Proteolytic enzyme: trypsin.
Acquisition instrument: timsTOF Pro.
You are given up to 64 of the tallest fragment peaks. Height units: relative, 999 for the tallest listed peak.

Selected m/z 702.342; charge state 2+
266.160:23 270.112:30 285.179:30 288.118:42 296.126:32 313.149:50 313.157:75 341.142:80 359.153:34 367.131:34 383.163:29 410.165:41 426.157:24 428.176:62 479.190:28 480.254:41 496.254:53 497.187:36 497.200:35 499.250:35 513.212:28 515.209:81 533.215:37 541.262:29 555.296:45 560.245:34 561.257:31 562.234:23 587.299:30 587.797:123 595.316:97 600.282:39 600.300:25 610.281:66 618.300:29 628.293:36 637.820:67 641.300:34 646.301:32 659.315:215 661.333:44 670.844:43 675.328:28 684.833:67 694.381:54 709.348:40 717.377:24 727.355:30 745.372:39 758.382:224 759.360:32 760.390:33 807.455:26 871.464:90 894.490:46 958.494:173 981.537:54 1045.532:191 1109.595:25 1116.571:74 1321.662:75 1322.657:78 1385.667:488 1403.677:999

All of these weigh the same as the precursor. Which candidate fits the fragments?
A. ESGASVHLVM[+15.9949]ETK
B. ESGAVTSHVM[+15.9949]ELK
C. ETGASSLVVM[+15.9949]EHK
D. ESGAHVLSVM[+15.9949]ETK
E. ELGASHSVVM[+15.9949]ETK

Which one? C, ETGASSLVVM[+15.9949]EHK. b and y ions matched to peaks: 1 for A, 1 for B, 14 for C, 1 for D and 1 for E.

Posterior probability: 99%
Annotated peaks: 266.160 y2-H2O; 270.112 b3-H2O; 288.118 b3; 341.142 b4-H2O; 359.153 b4; 428.176 b5-H2O; 513.212 int VM[+15.9949]EH; 515.209 b6-H2O; 533.215 b6; 555.296 y11-CH4SO²⁺; 560.245 y4; 587.299 y11²⁺; 595.316 y5-CH4SO; 628.293 b7-H2O; 637.820 y12²⁺; 641.300 y5-H2O; 646.301 b7; 659.315 y5; 694.381 y6-CH4SO; 717.377 a8; 727.355 b8-H2O; 745.372 b8; 758.382 y6; 871.464 y7; 958.494 y8; 981.537 y9-CH4SO; 1045.532 y9; 1109.595 y11-CH4SO; 1116.571 y10; 1403.677 prec